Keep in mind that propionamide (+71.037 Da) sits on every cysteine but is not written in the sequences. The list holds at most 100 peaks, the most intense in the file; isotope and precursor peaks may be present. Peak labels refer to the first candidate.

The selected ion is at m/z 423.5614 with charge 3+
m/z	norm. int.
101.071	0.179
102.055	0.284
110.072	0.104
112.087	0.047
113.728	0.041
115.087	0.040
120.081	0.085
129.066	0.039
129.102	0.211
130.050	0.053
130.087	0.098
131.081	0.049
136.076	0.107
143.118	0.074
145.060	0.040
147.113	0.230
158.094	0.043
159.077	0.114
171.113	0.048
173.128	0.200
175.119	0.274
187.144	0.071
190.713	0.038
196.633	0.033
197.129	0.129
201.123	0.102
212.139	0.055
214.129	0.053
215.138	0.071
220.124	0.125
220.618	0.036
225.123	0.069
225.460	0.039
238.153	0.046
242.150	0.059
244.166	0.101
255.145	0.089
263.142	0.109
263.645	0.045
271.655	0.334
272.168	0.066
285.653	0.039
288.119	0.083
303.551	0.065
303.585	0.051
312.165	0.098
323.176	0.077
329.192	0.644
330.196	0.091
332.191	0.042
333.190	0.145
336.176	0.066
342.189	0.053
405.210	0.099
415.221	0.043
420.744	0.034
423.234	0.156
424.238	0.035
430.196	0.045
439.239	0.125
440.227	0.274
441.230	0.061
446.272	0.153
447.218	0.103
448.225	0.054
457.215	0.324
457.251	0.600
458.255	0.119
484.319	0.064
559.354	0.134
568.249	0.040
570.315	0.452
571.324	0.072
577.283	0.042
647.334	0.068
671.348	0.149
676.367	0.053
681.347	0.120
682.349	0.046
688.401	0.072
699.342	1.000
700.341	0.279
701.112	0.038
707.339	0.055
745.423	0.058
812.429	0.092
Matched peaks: 175.119 y1; 272.168 y2; 329.192 y3; 457.251 y4; 214.129 b2; 342.189 b3; 457.215 b4; 285.653 b5^2; 699.342 b6; 812.429 b7; 158.094 y1-NH3; 255.145 y2-NH3; 312.165 y3-NH3; 439.239 y4-H2O; 440.227 y4-NH3; 220.618 y4-NH3^2; 671.348 a6; 101.071 immonium Q; 102.055 immonium E; 112.087 immonium R-NH3; 330.196 y3+i; 441.230 y4-NH3+i; 458.255 y4+i; 700.341 b6+i
Top hit: GRQDLEIQGPR
Confidence: secure
Runners-up: none close
Elemental formula: C52H89N19O18
Calculated monoisotopic mass: 1267.6633 Da
Intensity explained: 48%
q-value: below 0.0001
Order taken from the database: G1-R2

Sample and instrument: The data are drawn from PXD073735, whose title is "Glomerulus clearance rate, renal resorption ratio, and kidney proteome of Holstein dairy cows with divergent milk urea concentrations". Sample from Bos taurus. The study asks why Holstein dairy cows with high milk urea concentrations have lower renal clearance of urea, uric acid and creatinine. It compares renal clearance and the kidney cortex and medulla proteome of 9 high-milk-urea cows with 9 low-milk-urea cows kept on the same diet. The protein sample was treated with trypsin for digestion. Data were collected on Q Exactive HF.